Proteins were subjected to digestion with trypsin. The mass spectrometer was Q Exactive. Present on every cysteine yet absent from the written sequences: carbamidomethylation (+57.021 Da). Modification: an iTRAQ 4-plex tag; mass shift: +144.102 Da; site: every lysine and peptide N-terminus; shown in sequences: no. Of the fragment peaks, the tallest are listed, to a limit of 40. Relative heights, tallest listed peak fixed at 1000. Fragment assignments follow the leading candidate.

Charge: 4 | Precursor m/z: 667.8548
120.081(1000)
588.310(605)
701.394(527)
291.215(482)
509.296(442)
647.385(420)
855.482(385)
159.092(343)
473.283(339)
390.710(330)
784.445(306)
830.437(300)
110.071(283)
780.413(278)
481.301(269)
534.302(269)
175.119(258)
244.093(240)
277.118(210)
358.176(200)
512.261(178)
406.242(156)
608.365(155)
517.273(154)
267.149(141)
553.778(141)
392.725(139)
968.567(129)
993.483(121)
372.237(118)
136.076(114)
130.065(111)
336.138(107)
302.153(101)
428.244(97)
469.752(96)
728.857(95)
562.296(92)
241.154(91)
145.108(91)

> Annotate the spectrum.
291.215: y1, 406.242: y2, 534.302: y3, 647.385: y4, 784.445: y5, 392.725: y5(2+), 855.482: y6, 428.244: y6(2+), 968.567: y7, 372.237: b2, 509.296: b3, 608.365: b4, 780.413: b6, 390.710: b6(2+), 512.261: b8(2+), 728.857: b12(2+), 517.273: y3-NH3, 553.778: b9-H2O(2+), 481.301: a3, 244.093: int. QD, 302.153: int. GML, 336.138: int. FGM, 110.071: H immonium, 120.081: F immonium, 159.092: W immonium, 145.108: cleaved tag

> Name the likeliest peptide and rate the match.
LNHVGDWGTQFGMLIAHLQDK
Conf.: 0.99

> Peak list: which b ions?
b2, b3, b4, b6, b8 and b12.

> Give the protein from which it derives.
Arginine--tRNA ligase, cytoplasmic (Rars1, Q9D0I9), residues 235 to 255.

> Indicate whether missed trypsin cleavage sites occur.
Zero missed sites.